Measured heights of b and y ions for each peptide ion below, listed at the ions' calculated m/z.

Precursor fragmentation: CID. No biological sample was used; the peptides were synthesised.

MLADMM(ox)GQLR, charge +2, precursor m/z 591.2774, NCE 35
937.423; 100% "y8"
866.386; 46% "y7"
469.215; 27% "y8 2+"
473.283; 25% "y4"
620.318; 24% "y5"
751.359; 24% "y6"
245.132; 22% "b2"
288.203; 19% "y2"
525.757; 13% "y9 2+"
316.169; 12% "b3"
431.196; 12% "b4"
1007.436; 11% "b9"
709.272; 10% "b6"
894.352; 9% "b8"
562.236; 8% "b5"
1050.507; 5% "y9"
376.183; 4% "y6 2+"
175.119; 3% "y1"
416.262; 3% "y3"
766.293; 2% "b7"
433.697; 1% "y7 2+"

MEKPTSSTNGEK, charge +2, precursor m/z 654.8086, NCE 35
920.432; 100% "y9"
524.767; 28% "y10 2+"
823.379; 5% "y8"
261.090; 3% "b2"
389.185; 3% "b3"
635.299; 3% "y6"
722.332; 3% "y7"
1048.527; 3% "y10"
486.238; 2% "b4"
587.286; 2% "b5"
1162.505; 2% "b11"
460.720; 1% "y9 2+"
589.288; 1% "y11 2+"
674.318; 1% "b6"

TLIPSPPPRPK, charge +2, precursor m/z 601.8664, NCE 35
438.259; 100% "y8 2+"
875.510; 82% "y8"
346.216; 59% "y6 2+"
494.801; 33% "y9 2+"
691.425; 27% "y6"
215.139; 15% "b2"
328.223; 10% "b3"
594.372; 6% "y5"
778.457; 6% "y7"
297.690; 4% "y5 2+"
497.319; 4% "y4"
512.308; 4% "b5"
389.732; 3% "y7 2+"
959.567; 3% "b9"
988.594; 3% "y9"
425.276; 2% "b4"
528.814; 2% "b10 2+"
551.343; 2% "y10 2+"
1056.620; 2% "b10"
244.166; 1% "y2"

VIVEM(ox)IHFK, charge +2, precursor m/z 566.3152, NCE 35
919.471; 100% "y7"
460.239; 73% "y7 2+"
820.402; 38% "y6"
838.449; 29% "b7"
213.160; 22% "b2"
294.181; 20% "y2"
516.781; 17% "y8 2+"
691.360; 15% "y5"
431.240; 13% "y3"
985.518; 10% "b8"
544.324; 9% "y4"
312.228; 5% "b3"
701.390; 5% "b6"
588.306; 3% "b5"
410.705; 2% "y6 2+"
441.271; 2% "b4"
1032.555; 2% "y8"

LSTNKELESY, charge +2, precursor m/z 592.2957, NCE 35
915.478; 100% "b8"
269.113; 55% "y2"
501.759; 36% "b9 2+"
786.436; 35% "b7"
1002.510; 32% "b9"
492.238; 30% "y8 2+"
983.468; 27% "y8"
182.081; 16% "y1"
398.156; 9% "y3"
673.352; 9% "b6"
882.420; 9% "y7"
544.309; 8% "b5"
768.377; 8% "y6"
511.240; 6% "y4"
1070.500; 6% "y9"
201.123; 5% "b2"
640.282; 5% "y5"
458.243; 4% "b8 2+"
416.214; 3% "b4"
535.754; 3% "y9 2+"

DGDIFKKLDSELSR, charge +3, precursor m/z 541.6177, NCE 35
611.843; 100% "y10 2+"
591.310; 85% "y5"
516.772; 55% "b9 2+"
706.337; 52% "y6"
668.385; 42% "y11 2+"
288.083; 36% "b3"
375.235; 27% "y3"
459.258; 27% "b8 2+"
725.899; 27% "y12 2+"
819.421; 24% "y7"
474.261; 21% "y8 2+"
947.516; 15% "y8"
401.167; 9% "b4"
804.425; 9% "b7"
173.056; 6% "b2"
262.151; 6% "y2"
754.409; 6% "y13 2+"
410.214; 3% "y7 2+"
548.235; 3% "b5"

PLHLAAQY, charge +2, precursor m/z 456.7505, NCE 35
366.214; 100% "b7 2+"
731.420; 72% "b7"
182.081; 34% "y1"
603.361; 34% "b6"
532.324; 29% "b5"
310.140; 14% "y2"
348.203; 10% "b3"
381.177; 10% "y3"
302.184; 7% "b6 2+"
461.287; 6% "b4"
565.298; 5% "y5"
266.666; 3% "b5 2+"
702.357; 2% "y6"

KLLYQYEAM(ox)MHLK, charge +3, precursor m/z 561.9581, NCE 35
778.386; 100% "y12 2+"
518.334; 65% "b4"
721.844; 65% "y11 2+"
769.381; 62% "b12 2+"
712.839; 54% "b11 2+"
746.369; 46% "y6"
665.302; 38% "y10 2+"
519.741; 35% "y8 2+"
260.197; 27% "y2"
469.753; 27% "b7 2+"
528.296; 27% "y4"
675.332; 27% "y5"
355.270; 23% "b3"
373.688; 23% "y6 2+"
397.256; 23% "y3"
505.271; 23% "b8 2+"
646.392; 19% "b5"
809.456; 19% "b6"
875.411; 19% "y7"
242.186; 15% "b2"
583.770; 15% "y9 2+"
644.309; 12% "b10 2+"
938.498; 12% "b7"
1038.475; 12% "y8"
199.132; 8% "y3 2+"
338.169; 8% "y5 2+"
405.231; 8% "b6 2+"
438.209; 8% "y7 2+"
323.700; 4% "b5 2+"

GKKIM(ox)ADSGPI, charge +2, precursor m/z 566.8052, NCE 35
760.402; 100% "b7"
229.155; 79% "y2"
501.258; 54% "b10 2+"
904.456; 52% "b9"
373.208; 41% "y4"
947.487; 28% "y9"
706.308; 27% "y7"
427.303; 25% "b4"
645.375; 21% "b6"
847.434; 21% "b8"
559.272; 19% "y6"
538.294; 18% "y10 2+"
488.235; 17% "y5"
286.176; 14% "y3"
574.338; 12% "b5"
819.392; 12% "y8"
452.731; 10% "b9 2+"
186.124; 9% "b2"
314.219; 8% "b3"
474.247; 4% "y9 2+"
380.705; 3% "b7 2+"
424.221; 3% "b8 2+"
323.191; 2% "b6 2+"